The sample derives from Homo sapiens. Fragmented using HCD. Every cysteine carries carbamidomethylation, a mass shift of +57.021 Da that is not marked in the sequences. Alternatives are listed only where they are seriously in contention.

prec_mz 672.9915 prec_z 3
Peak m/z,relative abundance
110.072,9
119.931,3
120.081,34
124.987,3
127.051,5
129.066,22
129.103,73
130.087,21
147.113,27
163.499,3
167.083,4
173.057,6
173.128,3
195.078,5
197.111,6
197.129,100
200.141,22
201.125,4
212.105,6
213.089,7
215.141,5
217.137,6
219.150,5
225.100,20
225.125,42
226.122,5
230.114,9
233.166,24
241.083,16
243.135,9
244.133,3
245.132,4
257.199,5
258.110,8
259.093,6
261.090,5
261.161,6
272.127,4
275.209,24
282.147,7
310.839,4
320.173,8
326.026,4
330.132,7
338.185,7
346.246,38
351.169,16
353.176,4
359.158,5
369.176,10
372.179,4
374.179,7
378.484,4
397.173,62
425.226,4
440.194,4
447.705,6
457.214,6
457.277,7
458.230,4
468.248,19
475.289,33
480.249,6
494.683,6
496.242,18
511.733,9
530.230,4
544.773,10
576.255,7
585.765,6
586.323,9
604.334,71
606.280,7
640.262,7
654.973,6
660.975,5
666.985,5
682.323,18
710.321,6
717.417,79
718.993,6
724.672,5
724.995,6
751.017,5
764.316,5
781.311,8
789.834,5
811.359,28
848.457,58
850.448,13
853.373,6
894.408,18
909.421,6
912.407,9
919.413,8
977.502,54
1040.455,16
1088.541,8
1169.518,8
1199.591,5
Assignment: ISHSQEETQEMLEEAKK - high, 99%
Modifications: none | Molecular formula: C83H137N23O33S | Calculated monoisotopic mass: 2015.9470 Da | Error: +2.8 ppm | Protein: Prefoldin subunit 4 (PFDN4, Q9NQP4) | Location: 76-92 | Organism: Homo sapiens | Observed mass: 2015.953 Da
Annotation:
* 110.072 = Imm-H
* 129.103 = y1-H2O
* 130.087 = y1-NH3
* 147.113 = y1
* 173.128 = a2
* 200.141 = internal AK
* 201.125 = b2
* 212.105 = internal TQ-H2O
* 215.141 = internal LE-CO
* 217.137 = internal ML-CO
* 225.100 = internal SH
* 225.125 = internal LE-H2O
* 230.114 = internal TQ
* 241.083 = internal EE-H2O
* 243.135 = internal LE
* 245.132 = internal ML
* 257.199 = y2-H2O
* 258.110 = internal QE
* 259.093 = internal EE
* 261.090 = internal EM
* 275.209 = y2
* 320.173 = b3-H2O
* 330.132 = internal EEA
* 338.185 = b3
* 346.246 = y3
* 359.158 = internal ETQ
* 372.179 = internal LEE
* 374.179 = internal EML
* 397.173 = b7-H2O 2+
* 440.194 = internal SHSQ
* 447.705 = b8-H2O 2+
* 457.277 = y4-H2O
* 458.230 = internal EEAK
* 475.289 = y4
* 480.249 = y8-H2O 2+
* 511.733 = b9-H2O 2+
* 544.773 = y9-NH3 2+
* 576.255 = b10-H2O 2+
* 586.323 = y5-H2O
* 604.334 = y5
* 666.985 = parent-H2O 3+
* 682.323 = b6
* 717.417 = y6
* 811.359 = b7
* 848.457 = y7
* 894.408 = b8-H2O
* 912.407 = b8
* 977.502 = y8
* 1040.455 = b9
* 1088.541 = y9-NH3
* 1169.518 = b10